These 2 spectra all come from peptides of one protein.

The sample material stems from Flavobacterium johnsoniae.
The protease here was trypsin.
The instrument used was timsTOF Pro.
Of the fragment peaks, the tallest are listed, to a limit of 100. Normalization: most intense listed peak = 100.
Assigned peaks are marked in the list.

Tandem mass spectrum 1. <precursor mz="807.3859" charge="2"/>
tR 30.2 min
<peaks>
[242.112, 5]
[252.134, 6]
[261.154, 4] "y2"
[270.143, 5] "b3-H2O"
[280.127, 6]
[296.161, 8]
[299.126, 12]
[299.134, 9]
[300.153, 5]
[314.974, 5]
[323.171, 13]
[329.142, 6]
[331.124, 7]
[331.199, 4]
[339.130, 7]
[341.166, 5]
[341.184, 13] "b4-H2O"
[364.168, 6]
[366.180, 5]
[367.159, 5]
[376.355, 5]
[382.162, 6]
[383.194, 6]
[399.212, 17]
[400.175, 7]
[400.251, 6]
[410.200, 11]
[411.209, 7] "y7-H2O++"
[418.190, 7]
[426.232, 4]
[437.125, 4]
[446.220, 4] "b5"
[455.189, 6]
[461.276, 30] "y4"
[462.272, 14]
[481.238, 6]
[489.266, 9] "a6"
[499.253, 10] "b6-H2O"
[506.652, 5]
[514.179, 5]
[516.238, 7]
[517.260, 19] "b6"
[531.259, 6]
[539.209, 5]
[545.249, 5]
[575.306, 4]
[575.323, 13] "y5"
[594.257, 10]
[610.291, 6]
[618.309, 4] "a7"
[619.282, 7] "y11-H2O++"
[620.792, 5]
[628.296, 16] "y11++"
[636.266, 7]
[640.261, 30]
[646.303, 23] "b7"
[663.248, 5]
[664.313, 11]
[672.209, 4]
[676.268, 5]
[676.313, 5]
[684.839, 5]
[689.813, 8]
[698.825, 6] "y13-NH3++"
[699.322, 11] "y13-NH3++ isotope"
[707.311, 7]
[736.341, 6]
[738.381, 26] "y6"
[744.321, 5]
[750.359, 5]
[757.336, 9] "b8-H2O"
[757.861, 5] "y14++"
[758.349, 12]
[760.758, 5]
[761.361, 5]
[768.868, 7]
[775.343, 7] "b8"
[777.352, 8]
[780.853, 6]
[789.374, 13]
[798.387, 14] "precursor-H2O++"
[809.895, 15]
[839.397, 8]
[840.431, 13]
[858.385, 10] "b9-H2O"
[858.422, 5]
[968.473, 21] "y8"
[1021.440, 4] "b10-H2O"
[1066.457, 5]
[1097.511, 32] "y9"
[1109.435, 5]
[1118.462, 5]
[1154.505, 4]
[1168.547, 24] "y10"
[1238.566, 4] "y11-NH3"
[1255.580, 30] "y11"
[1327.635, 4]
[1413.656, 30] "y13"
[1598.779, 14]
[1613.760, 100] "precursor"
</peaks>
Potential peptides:
1. VTSASAEETYNSLNK | 0.99

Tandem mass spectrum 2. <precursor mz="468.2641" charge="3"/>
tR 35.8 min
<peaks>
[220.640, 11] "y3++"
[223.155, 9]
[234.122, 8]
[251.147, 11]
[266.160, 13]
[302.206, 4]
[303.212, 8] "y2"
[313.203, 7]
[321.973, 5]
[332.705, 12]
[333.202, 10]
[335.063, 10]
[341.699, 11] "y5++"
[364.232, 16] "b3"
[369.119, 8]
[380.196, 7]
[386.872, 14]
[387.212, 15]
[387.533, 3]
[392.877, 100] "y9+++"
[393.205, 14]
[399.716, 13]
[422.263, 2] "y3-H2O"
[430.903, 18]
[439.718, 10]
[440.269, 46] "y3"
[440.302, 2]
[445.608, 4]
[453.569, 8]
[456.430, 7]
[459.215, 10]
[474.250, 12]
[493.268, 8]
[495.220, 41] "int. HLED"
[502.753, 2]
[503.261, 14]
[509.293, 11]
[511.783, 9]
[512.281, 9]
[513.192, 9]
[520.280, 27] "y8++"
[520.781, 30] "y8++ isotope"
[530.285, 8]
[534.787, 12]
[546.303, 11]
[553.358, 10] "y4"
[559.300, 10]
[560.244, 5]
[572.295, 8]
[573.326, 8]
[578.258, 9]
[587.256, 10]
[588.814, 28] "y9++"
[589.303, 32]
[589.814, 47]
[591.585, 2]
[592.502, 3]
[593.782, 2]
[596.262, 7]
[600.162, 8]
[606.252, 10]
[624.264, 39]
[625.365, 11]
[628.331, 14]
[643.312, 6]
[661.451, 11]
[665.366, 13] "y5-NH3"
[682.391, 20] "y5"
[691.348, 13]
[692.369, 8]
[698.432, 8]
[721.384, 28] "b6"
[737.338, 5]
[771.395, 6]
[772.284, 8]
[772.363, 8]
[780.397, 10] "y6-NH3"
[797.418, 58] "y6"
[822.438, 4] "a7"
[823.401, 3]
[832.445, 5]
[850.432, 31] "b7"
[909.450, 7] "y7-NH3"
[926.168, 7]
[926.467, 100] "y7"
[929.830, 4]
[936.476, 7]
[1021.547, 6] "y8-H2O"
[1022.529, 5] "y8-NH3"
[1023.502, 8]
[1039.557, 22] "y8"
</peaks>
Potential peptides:
1. LLHLEDELHKR | 0.99

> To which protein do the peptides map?
Chaperone protein ClpB (clpB, A0A1J7CHJ3).

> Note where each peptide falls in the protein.
VTSASAEETYNSLNK (147-161), LLHLEDELHKR (557-567).

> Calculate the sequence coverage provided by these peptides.
Together they cover 26 out of 867 residues (3%).